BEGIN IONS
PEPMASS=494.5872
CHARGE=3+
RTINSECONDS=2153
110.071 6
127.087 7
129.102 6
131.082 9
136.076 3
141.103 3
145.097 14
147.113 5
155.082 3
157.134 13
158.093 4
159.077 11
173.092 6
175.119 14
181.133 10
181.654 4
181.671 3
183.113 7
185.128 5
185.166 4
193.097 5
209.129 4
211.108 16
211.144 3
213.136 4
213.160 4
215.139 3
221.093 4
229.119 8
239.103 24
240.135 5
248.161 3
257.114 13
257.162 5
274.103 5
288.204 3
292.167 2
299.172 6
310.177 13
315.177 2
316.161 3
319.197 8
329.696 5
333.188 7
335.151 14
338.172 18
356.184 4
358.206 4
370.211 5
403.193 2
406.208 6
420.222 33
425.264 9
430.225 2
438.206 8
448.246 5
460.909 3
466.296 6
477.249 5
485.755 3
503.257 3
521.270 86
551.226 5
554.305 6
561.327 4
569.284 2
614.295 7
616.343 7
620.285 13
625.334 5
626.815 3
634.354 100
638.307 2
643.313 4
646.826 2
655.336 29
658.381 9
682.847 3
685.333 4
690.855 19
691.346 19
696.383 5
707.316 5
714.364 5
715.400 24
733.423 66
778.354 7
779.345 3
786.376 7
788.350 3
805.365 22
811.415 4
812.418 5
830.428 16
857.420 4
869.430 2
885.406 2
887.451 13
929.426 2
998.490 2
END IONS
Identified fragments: 175.119: y1, 288.204: y2, 425.264: y3, 213.136: y3^2, 554.305: y4, 625.334: y5, 696.383: y6, 811.415: y7, 406.208: y7^2, 655.336: y12^2, 690.855: y13^2, 460.909: y13^3, 173.092: b2, 786.376: b8, 857.420: b9, 158.093: y1-NH3, 646.826: y12-NH3^2, 155.082: b2-H2O, 145.097: a2, 110.071: immonium H
Candidate: TAGVRGEDAAEHLR
Assignment confidence: 99%
Modifications: none | Calculated monoisotopic mass: 1480.7383 Da | Intensity explained: 16% | From protein: Uncharacterized protein (Rv1048c, P96353) | Stretches of unproven order: G3-E7
Likely interfering peptide: TGDGPLEATK (2+), giving 147.113: y1, 159.077: b2, 248.161: y2, 274.103: b3, 319.197: y3, 561.327: y5, 658.381: y6, 715.400: y7, 830.428: y8, 887.451: y9

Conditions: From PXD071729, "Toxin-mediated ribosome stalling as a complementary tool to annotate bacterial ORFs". Source organism: Mycobacterium tuberculosis H37Rv. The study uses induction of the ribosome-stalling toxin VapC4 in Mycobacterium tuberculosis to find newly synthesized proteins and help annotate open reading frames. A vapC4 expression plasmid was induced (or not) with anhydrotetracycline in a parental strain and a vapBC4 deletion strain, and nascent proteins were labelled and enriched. Peptides were produced with trypsin as the protease. Instrument of acquisition: Orbitrap Eclipse.